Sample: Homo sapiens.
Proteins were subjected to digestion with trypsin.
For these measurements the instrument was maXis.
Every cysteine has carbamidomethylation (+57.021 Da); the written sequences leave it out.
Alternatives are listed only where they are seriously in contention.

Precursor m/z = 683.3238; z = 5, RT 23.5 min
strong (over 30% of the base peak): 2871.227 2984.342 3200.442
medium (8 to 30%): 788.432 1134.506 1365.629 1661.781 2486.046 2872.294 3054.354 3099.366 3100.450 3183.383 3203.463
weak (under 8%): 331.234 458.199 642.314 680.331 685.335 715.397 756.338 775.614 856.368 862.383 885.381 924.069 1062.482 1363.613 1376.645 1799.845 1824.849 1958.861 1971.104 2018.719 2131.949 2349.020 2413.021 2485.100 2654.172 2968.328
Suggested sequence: none found
Precursor neutral mass: 3411.583 Da